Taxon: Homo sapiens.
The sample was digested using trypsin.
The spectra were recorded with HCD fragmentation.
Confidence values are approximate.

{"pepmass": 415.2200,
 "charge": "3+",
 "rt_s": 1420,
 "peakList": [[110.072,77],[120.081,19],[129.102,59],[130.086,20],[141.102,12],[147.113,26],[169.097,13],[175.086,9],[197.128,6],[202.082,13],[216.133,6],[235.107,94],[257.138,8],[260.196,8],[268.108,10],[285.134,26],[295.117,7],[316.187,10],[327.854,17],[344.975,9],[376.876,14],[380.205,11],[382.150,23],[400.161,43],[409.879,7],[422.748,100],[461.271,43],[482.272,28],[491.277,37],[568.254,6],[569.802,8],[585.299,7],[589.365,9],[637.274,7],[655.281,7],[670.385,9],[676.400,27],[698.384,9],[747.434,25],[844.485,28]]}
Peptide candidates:
1) DFHPASKSNIK 99%
Molecular formula: C55H86N16O17
Calculated mass: 1242.6357 Da
Error: +2.0 ppm
Intensity explained: 89%
Protein: Corepressor interacting with RBPJ 1 (CIR1, Q86X95)
Ion assignments:
  110.072 immonium H
  120.081 immonium F
  129.102 y1-H2O
  130.086 y1-NH3
  141.102 PA-CO internal
  147.113 y1
  169.097 PA internal
  202.082 SN internal
  216.133 SK internal
  235.107 a2
  257.138 FH-CO internal
  260.196 y2
  285.134 FH internal
  327.854 y9^3
  376.876 y10^3
  382.150 b3-H2O
  400.161 b3
  422.748 y8^2
  461.271 y4
  482.272 y9-H2O^2
  491.277 y9^2
  568.254 b5
  585.299 PASKSN internal
  589.365 y5
  637.274 b6-H2O
  655.281 b6
  676.400 y6
  747.434 y7
  844.485 y8